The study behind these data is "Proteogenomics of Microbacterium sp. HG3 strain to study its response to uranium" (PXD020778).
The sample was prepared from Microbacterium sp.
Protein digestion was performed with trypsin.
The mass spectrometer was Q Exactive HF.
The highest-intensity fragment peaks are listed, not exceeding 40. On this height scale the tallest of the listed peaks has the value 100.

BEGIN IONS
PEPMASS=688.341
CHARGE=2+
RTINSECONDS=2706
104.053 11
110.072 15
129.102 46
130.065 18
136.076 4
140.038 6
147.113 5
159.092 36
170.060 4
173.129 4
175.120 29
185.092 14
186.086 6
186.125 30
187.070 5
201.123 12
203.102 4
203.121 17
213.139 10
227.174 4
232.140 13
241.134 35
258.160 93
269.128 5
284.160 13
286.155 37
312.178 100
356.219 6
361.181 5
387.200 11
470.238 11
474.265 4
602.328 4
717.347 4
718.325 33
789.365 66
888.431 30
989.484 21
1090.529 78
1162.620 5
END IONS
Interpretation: WVTTVAGSFDHR 0.99
Modified residues: none; Molecular formula: C62H90N18O18; Explained intensity: 69%; Bonds covered: 7 of 11; Neutral mass: 1374.667 Da; Residues whose order the peaks leave open: W1-V2, G7-D10
Matched peaks: 175.120 [y1] | 312.178 [y2] | 718.325 [y6] | 789.365 [y7] | 888.431 [y8] | 989.484 [y9] | 1090.529 [y10] | 286.155 [b2] | 387.200 [b3] | 470.238 [b4-H2O] | 258.160 [a2] | 173.129 [int VT-CO] | 185.092 [int TT-H2O] | 201.123 [int VT] | 203.102 [int TT] | 110.072 [H immonium] | 159.092 [W immonium]